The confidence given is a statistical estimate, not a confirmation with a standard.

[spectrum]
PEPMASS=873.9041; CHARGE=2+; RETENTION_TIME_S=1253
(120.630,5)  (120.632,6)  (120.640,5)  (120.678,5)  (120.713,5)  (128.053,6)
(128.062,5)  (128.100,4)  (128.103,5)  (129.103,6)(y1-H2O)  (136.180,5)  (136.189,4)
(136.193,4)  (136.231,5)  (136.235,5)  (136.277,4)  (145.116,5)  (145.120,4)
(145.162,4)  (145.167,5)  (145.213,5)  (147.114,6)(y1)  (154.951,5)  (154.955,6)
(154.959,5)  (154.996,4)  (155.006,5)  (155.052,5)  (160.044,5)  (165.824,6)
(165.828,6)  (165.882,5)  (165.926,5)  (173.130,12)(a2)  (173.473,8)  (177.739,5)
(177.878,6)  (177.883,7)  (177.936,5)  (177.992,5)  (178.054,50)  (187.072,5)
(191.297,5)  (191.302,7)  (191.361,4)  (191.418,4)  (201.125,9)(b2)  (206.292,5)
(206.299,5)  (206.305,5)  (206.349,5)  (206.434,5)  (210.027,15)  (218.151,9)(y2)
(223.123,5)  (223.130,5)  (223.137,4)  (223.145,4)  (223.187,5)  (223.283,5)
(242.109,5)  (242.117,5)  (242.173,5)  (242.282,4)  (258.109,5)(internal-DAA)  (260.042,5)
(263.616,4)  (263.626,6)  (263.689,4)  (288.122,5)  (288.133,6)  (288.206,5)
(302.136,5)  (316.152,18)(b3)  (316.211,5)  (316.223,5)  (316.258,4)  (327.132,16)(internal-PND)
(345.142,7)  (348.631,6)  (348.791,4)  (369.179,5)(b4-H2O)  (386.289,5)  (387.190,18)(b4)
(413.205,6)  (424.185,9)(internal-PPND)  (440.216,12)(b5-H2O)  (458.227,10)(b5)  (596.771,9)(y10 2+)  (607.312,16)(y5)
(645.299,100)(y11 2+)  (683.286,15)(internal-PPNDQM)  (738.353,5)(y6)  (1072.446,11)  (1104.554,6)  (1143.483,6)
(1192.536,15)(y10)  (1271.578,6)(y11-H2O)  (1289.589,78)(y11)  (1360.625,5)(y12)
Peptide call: SIDAAPPNDQMPYEAK (99%)
Modifications: none; Chemical formula: C75H115N19O27S; Share of listed intensity explained: 46%; Backbone bonds with an ion: 9 of 15; Precursor neutral mass: 1745.794 Da; Peptide ends: one end was not made by the enzyme

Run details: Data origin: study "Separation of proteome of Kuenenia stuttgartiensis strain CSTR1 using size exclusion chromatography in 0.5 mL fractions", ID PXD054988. The sample was obtained from Candidatus Kuenenia stuttgartensis. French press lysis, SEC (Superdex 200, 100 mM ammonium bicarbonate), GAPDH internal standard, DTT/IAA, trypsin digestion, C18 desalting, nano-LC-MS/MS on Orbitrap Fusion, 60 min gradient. Sample conditions: run type: fraction series; strain: CSTR1; material: cell extract; extract: size exclusion fraction F3 (0.5 mL); fraction: F3. Cleaved with trypsin. Data were collected with HCD fragmentation on Orbitrap Fusion.